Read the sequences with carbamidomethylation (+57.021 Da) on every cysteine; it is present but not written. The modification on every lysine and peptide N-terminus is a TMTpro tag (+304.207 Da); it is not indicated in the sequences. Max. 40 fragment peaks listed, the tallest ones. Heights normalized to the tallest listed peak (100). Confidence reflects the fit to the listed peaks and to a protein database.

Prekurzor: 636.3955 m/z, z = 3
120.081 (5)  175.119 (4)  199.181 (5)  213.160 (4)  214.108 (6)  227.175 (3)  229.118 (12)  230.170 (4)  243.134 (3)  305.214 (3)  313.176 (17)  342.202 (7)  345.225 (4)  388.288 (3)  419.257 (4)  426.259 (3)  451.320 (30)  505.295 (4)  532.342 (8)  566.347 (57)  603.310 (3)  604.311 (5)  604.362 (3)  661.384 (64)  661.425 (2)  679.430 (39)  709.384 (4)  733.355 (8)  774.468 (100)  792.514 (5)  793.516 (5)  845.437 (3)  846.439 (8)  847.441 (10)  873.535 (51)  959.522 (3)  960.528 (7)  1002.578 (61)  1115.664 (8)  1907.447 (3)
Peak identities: 199.181: int LL-CO | 213.160: int IV | 227.175: int LL | 229.118: int VE | 243.134: int IE | 305.214: cleaved tag | 342.202: int EIV | 419.257: b1 | 451.320: y1 | 532.342: b2 | 566.347: y2 | 661.384: b3 | 661.425: y3-H2O | 679.430: y3 | 774.468: b4 | 792.514: y4 | 793.516: y4 M+1 | 873.535: b5 | 1002.578: b6 | 1115.664: b7
Hits:
* NIEIVELLLDK	confident
Modified residues: only the fixed ones; Monoisotopic mass: 1906.1636 Da; Backbone bonds with an ion: 10 of 10; Source protein: Kinase D-interacting substrate of 220 kDa (KIDINS220, A0A9F2QYR9); Neutral mass: 1906.165 Da; Stretches of unproven order: none

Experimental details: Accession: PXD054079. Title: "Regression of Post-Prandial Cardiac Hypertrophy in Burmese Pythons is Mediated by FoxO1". organism=Python bivittatus. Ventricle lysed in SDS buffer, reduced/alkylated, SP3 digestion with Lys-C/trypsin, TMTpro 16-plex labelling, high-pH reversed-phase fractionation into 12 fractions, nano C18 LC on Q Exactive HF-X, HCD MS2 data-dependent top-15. Recorded for this sample: material: heart ventricle tissue; mixed: pooled feeding timepoints (TMT multiplex). The peptides come from proteins digested with trypsin. The instrument in this experiment was Q Exactive HF-X. Fragments with a clear isotope pattern were recalculated as singly charged ions.